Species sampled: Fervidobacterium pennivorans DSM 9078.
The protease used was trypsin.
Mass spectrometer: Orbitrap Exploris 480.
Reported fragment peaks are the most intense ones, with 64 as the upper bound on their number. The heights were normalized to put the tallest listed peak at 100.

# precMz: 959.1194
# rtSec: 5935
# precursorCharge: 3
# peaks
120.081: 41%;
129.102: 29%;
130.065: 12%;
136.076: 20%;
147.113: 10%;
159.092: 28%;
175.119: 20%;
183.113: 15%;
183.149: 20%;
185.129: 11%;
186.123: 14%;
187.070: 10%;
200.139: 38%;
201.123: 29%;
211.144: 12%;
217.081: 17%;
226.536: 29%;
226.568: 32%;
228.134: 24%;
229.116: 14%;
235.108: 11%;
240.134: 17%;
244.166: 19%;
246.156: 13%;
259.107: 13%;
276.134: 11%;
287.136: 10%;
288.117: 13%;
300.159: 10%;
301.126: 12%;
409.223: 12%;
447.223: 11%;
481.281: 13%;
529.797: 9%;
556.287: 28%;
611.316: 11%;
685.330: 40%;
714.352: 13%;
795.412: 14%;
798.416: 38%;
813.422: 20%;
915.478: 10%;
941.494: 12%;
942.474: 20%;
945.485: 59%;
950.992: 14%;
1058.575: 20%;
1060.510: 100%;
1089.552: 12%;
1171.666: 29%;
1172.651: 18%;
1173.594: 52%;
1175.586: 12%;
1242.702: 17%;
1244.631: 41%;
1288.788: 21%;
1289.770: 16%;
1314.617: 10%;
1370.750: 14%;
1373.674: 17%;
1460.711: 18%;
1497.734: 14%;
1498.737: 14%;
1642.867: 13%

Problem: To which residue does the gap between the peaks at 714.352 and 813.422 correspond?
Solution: The distance between the peaks is 99.070, which fits the residue mass of valine (V), 99.068.

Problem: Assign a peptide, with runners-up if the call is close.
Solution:
1. EVGKNWVEADADTSEAIDFLEFYAR (0.99)

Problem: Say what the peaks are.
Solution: Imm-F at 120.081; Imm-Y at 136.076; Imm-W at 159.092; y1 at 175.119; internal AI at 185.129; internal GK at 186.123; internal AD at 187.070; a2 at 201.123; internal DT at 217.081; b2 at 229.116; internal YA at 235.108; y2 at 246.156; internal ADT at 288.117; y3 at 409.223; internal AIDF at 447.223; y4 at 556.287; y5 at 685.330; b6 at 714.352; b7-H2O at 795.412; y6 at 798.416; b7 at 813.422; b8 at 942.474; y7 at 945.485; y8 at 1060.510; y9 at 1173.594; y10 at 1244.631; y11 at 1373.674; y12 at 1460.711

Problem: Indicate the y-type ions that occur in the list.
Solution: y1, y2, y3, y4, y5, y6, y7, y8, y9, y10, y11 and y12.

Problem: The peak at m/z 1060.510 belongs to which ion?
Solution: Ion y8 is the peak at m/z 1060.510: the last 8 residues (DFLEFYAR), charge 1+.

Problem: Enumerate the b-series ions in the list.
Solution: b2, b6, b7 and b8.